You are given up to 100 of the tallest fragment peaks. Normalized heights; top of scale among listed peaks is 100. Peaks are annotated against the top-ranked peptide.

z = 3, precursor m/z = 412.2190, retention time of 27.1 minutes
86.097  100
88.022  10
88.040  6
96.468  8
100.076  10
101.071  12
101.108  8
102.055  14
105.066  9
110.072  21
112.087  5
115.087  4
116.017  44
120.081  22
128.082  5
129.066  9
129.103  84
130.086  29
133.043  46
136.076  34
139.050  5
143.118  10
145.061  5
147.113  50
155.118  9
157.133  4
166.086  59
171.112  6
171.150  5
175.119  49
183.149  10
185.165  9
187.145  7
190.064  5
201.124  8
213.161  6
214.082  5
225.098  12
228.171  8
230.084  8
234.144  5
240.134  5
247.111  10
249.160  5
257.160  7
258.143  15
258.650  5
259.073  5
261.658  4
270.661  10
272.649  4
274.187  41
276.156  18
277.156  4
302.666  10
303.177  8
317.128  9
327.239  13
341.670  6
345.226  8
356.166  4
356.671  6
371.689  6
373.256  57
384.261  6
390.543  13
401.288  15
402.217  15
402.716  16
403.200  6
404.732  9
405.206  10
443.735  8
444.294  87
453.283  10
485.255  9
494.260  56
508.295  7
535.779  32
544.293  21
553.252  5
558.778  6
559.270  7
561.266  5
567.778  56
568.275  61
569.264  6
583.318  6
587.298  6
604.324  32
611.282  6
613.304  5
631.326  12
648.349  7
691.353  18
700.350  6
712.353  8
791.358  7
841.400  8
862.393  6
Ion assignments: y1 = 175.12, y2 = 274.19, y3 = 373.26, y4 = 444.29, y5 = 604.32, y5^2 = 302.67, y6 = 691.35, b2 = 228.17, b3 = 327.24, b4 = 384.26, b5 = 544.29, b5^2 = 272.65, b6 = 631.33, b7 = 791.36, b8 = 862.39, y2-NH3 = 257.16, y5-NH3 = 587.30, b3-H2O^2 = 155.12, a1 = 101.11, int VGC(cam) = 317.13, imm. R-NH3 = 112.09, imm. C(cam) = 133.04
Candidate: KVVGC(cam)SC(cam)AVVR, probability 99%
PTMs: carbamidomethylation on C5 and carbamidomethylation on C7
Elemental formula: C50H91N17O15S2
Theoretical neutral mass: 1233.6322 Da
Intensity explained: 28%
Protein match: Adenosine 3'-phospho 5'-phosphosulfate transporter 2 (WBGene00091297, A0A2A6CIJ6)
Location: 82-92
Species: Pristionchus pacificus

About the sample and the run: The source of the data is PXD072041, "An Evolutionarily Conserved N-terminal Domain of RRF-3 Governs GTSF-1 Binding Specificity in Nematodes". The study's record names Caenorhabditis briggsae and Pristionchus pacificus. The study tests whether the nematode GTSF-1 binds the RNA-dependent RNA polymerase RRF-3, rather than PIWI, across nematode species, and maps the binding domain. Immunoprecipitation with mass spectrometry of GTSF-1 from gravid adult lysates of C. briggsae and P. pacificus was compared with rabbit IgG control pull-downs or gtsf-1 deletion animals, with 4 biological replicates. Protease used: trypsin. Instrument = Q Exactive Plus; fragmentation = HCD.